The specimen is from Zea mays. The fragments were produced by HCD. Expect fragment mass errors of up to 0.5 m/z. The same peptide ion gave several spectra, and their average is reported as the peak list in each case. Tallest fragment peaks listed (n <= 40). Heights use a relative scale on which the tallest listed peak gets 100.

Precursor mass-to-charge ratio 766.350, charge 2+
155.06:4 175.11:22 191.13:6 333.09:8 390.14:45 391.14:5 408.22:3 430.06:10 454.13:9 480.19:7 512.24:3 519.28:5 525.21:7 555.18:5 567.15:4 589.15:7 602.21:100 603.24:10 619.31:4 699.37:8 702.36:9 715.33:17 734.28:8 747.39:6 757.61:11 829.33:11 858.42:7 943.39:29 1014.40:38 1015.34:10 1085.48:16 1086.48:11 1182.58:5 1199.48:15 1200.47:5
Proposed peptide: M[Oxidation]ANNAANNLPDGSAR
Probability: 99%
PTMs: oxidation on M1
Chemical formula: C59H98N22O24S
Residues whose order the peaks leave open: M1-N4, P10-D11, G12-A14
Matched peaks: {"175.11": "y1", "390.14": "y4", "602.21": "y6", "715.33": "y7", "829.33": "y8", "943.39": "y9", "1014.40": "y10", "1085.48": "y11", "589.15": "b6", "1182.58": "y12-NH3", "430.06": "b4-NH3", "191.13": "a2", "333.09": "b3 or y3", "1199.48": "y12 or b12", "757.61": "precursor-H2O²⁺", "391.14": "y4+i", "603.24": "y6+i", "1015.34": "y10+i", "1086.48": "y11+i"}